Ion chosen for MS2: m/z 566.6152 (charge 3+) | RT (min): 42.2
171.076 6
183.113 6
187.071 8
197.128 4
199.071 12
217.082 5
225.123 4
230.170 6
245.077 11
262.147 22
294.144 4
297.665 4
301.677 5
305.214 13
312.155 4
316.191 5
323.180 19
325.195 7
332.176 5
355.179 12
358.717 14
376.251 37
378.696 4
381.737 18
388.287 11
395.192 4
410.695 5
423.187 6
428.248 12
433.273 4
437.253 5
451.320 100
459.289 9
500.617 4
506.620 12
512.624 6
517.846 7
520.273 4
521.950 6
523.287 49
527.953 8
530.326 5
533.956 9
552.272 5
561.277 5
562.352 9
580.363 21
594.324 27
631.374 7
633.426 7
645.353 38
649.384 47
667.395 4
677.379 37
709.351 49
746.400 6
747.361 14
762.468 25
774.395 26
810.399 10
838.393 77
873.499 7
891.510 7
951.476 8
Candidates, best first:
* [TMTpro]-AM[Oxidation]ADELS[Phospho]EK[TMTpro]: 99%
Molecular formula: C56[13C]14H119N12[15N]4O27PS
Theoretical neutral mass: 1696.8240 Da
Cleavages seen: 8 of 8
Source protein: Caveolin-1 (CAV1, Q03135)
Residues: 31-39
Peak identities:
internal-AD	187.071
internal-DE-28	217.082
internal-DE	245.077
whole tag	305.214
y3-98^2+	325.195
b1	376.251
y4-98^2+	381.737
y1	451.320
b2-64	459.289
b2	523.287
b3-64	530.326
p-98^3+	533.956
y2-18	562.352
y2	580.363
b3	594.324
b4-64	645.353
y3-98	649.384
b4	709.351
y3	747.361
y4-98	762.468
b5-64	774.395
a5	810.399
b5	838.393
y5-98	891.510
b6	951.476

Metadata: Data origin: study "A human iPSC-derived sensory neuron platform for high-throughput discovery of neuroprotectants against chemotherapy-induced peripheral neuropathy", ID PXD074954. The sample originates from Homo sapiens. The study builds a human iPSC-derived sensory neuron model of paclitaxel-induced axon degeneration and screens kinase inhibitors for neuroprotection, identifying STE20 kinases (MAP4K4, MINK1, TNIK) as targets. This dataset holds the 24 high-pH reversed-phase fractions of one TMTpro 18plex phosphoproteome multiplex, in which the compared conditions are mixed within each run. Sample conditions: run type: fraction series; extract: Fe-NTA phosphopeptide enrichment; fraction: 2. Protein digestion was performed with trypsin. Fragmentation by HCD; spectra measured on Orbitrap Ascend.